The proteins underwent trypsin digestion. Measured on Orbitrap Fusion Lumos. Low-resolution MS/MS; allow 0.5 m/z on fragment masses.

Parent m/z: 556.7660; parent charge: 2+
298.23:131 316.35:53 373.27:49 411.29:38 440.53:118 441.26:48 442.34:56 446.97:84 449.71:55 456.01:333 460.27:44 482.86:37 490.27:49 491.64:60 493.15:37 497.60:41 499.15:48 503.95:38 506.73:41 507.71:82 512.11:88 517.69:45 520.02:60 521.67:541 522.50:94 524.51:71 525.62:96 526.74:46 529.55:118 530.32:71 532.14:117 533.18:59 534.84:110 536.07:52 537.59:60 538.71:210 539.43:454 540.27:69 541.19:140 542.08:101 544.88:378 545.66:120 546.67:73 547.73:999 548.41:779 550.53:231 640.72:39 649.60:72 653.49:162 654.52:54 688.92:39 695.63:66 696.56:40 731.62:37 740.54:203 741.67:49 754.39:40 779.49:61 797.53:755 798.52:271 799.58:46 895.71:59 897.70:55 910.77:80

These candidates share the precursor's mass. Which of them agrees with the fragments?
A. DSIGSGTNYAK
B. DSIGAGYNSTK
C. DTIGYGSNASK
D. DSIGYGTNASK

Answer: A, DSIGSGTNYAK. Number of matched b and y ions: 12 for A, 8 for B, 3 for C and 9 for D.

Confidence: 98%
Peak assignments:
653.49,y6
740.54,y7
797.53,y8
456.01,y9^2
316.35,b3
373.27,b4
460.27,b5
779.49,y8-18
446.97,y9-18^2
298.23,b3-18
442.34,b5-18
547.73,prec-18^2
654.52,y6 isotope
741.67,y7 isotope
798.52,y8 isotope